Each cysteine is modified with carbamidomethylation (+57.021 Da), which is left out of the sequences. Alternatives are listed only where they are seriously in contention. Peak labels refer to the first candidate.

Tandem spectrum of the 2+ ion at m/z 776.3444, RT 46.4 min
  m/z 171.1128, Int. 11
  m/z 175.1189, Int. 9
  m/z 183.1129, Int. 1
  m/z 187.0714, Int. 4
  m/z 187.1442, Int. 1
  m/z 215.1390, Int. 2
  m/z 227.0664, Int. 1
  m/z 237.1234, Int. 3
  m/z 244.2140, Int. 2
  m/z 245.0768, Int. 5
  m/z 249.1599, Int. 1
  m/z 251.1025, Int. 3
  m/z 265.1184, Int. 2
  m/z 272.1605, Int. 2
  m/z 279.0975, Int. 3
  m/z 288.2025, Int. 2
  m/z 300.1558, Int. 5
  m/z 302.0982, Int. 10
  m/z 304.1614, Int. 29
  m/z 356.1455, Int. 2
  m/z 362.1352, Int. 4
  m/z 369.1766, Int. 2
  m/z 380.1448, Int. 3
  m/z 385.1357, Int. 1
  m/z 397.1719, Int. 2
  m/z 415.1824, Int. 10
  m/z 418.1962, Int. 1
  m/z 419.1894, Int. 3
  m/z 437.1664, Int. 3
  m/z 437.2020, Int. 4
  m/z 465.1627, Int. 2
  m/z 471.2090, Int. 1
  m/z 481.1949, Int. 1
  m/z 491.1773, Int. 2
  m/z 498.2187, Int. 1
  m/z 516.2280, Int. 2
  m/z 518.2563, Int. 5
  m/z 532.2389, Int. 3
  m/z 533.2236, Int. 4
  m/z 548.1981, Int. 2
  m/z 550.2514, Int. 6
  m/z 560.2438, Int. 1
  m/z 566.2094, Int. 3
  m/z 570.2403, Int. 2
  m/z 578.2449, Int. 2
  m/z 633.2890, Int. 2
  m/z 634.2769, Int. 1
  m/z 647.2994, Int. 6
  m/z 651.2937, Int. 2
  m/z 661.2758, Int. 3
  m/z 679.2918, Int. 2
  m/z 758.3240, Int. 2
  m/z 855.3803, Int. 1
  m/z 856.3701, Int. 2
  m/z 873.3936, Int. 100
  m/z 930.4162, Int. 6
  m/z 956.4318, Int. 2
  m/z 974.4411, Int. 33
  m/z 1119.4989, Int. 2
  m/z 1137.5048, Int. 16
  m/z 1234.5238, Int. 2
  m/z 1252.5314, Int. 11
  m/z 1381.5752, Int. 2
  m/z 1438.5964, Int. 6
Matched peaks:
171.1128	b2
175.1189	y1
187.0714	int GE
227.0664	int ED-H2O
237.1234	int YT-CO
245.0768	int ED
251.1025	int DY-CO
265.1184	int YT
272.1605	a3
279.0975	int DY
300.1558	b3
302.0982	int GED
304.1614	y2
356.1455	int PEE
362.1352	int DYT-H2O
380.1448	int DYT
397.1719	b4-H2O
415.1824	b4
419.1894	y3
437.2020	y7^2
465.1627	int GEDY
518.2563	y4
550.2514	a5
570.2403	int PEEVD
578.2449	b5
647.2994	y5
651.2937	a6
661.2758	b6-H2O
679.2918	b6
855.3803	y7-H2O
856.3701	y7-NH3
873.3936	y7
956.4318	y8-H2O
974.4411	y8
1119.4989	y9-H2O
1137.5048	y9
1234.5238	y10-H2O
1252.5314	y10
1381.5752	y11
1438.5964	y12
Sequence: LGEDYTPEEVDER, 99%
Monoisotopic mass: 1550.6736 Da; Precursor mass error: +0.4 ppm; Bond coverage: 11 of 12; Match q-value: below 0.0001; Protein's organism: Entamoeba histolytica; Observed mass: 1550.674 Da; Order not fixed by the main ion series: P7-E8

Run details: The material is from Entamoeba histolytica HM-1:IMSS. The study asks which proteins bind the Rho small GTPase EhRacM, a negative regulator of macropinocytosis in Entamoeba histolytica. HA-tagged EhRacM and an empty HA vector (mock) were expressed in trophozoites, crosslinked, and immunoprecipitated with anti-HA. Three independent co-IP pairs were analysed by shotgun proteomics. Proteins were cut into peptides with trypsin. The instrument used was Orbitrap Fusion Lumos.